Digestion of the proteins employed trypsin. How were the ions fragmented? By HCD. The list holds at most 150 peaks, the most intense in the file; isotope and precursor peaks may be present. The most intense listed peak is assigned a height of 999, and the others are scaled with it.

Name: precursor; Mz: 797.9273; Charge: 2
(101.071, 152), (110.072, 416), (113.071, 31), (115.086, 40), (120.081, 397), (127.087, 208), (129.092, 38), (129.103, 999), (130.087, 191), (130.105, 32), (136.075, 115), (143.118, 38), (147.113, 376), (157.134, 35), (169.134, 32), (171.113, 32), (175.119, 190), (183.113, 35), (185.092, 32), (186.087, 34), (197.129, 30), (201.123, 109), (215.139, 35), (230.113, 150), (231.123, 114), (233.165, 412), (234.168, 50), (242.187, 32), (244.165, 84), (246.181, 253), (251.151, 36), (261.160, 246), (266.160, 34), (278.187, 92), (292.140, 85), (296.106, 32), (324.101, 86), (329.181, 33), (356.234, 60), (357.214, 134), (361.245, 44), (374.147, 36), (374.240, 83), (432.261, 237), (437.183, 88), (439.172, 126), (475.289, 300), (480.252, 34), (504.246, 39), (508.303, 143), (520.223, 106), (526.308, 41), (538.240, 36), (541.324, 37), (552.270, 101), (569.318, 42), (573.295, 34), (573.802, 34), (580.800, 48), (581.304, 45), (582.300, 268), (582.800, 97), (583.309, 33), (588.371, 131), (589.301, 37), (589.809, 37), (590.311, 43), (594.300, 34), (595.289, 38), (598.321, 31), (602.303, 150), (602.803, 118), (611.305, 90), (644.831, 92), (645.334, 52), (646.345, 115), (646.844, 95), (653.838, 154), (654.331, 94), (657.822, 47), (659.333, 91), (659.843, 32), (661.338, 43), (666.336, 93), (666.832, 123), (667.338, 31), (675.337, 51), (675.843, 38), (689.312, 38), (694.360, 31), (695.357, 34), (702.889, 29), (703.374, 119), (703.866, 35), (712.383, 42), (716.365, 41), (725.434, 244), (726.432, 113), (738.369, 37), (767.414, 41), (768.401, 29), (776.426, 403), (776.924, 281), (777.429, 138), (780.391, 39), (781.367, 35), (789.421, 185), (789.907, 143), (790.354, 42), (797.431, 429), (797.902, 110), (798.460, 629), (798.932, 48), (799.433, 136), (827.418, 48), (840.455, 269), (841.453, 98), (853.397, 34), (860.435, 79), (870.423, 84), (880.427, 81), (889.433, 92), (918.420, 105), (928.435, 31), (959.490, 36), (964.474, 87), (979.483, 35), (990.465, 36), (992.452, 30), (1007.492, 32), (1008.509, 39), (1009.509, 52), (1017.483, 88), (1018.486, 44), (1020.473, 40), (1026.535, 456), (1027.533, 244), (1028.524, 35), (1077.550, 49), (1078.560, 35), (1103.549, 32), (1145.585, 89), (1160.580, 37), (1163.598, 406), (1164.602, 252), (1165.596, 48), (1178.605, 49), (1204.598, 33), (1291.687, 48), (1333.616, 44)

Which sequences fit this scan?
[Carbamyl]-FLKHWDHLTQVK [99%]

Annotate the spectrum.
imm. Q (101.071), imm. H (110.072), imm. F (120.081), y1-H2O (129.103), y1-NH3 (130.087), y1-H2O M+1 (130.105), y1 (147.113), LT-H2O internal (197.129), LT internal (215.139), TQ internal (230.113), LK internal (242.187), y2 (246.181), HL internal (251.151), KH internal (266.160), TQV internal (329.181), y3-NH3 (357.214), y3 (374.240), b3 (432.261), HWD internal (439.172), y4 (475.289), HLTQ internal (480.252), b7^2 (504.246), a4 (541.324), b8-NH3^2 (552.270), b4 (569.318), y9-H2O^2 (573.295), y9-H2O^2 M+1 (573.802), y9^2 (582.300), y9^2 M+1 (582.800), y5 (588.371), b9-H2O^2 (602.303), b9-H2O^2 M+1 (602.803), b9^2 (611.305), y10^2 (646.345), y10^2 M+1 (646.844), b10-H2O^2 (666.336), b10-NH3^2 (666.832), b10-NH3^2 M+1 (667.338), b10^2 (675.337), b10^2 M+1 (675.843), y11^2 (702.889), b11-NH3^2 (716.365), y6 (725.434), y6 M+1 (726.432), b5-NH3 (738.369), precursor-NH3^2 (789.421), y7 (840.455), y7 M+1 (841.453), b6-NH3 (853.397), b6 (870.423), a7 (979.483), b7-NH3 (990.465), b7 (1007.492), y8-NH3 (1009.509), y8 (1026.535), y8 M+1 (1027.533), b8-NH3 (1103.549), y9-H2O (1145.585), y9 (1163.598), y9 M+1 (1164.602), y9 M+2 (1165.596), b9-NH3 (1204.598), y10 (1291.687)

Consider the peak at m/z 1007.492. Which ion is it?
The signal at m/z 1007.492 is annotated b7: the first 7 residues (FLKHWDH), charge 1+.

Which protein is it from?
Enoyl-CoA hydratase, mitochondrial (ECHS1, P30084), residues 116 to 127.